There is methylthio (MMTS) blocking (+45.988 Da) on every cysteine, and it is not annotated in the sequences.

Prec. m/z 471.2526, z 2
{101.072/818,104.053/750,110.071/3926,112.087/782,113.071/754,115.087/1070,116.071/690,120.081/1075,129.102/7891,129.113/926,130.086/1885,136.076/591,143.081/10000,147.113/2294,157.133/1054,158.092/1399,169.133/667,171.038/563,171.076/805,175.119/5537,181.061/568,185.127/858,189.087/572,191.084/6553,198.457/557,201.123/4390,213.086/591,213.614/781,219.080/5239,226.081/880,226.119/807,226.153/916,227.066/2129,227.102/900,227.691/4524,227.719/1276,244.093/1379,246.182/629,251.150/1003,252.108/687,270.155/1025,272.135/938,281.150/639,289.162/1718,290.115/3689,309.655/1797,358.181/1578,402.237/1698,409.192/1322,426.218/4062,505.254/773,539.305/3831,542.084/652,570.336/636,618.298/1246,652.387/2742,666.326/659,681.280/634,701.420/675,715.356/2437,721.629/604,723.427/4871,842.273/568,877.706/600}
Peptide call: SMALIHNR - 99%
Modified residues: none; Calculated mass: 940.4913 Da; Mass error: -0.7 ppm; Cleavages seen: 6 of 7; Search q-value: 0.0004; Taxon: Homo sapiens; Peptide ends: one end was not made by the enzyme; Stretches of unproven order: S1-M2
Ions assigned: y1 at 175.119 | y2 at 289.162 | y3 at 426.218 | y4 at 539.305 | y4^2 at 270.155 | y5 at 652.387 | y6 at 723.427 | b2 at 219.080 | b3 at 290.115 | y1-17 at 158.092 | y2-17 at 272.135 | y3-17 at 409.192 | a2 at 191.084 | internal-AL-28 at 157.133 | internal-AL at 185.127 | internal-IH at 251.150 | internal-HN at 252.108 | imm(M) at 104.053 | imm(H) at 110.071 | imm(R-17) at 112.087 | imm(R) at 129.113

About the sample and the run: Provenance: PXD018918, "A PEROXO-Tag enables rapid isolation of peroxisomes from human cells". The sample was sourced from Homo sapiens. Sample conditions: strain: HEK293T; material: whole-cell lysate; extract: none (whole-cell digest); pool: Control-PEROXO and HA-PEROXO cells combined, high pH fractionated. Digestion enzyme: trypsin. Spectra from Q Exactive HF-X.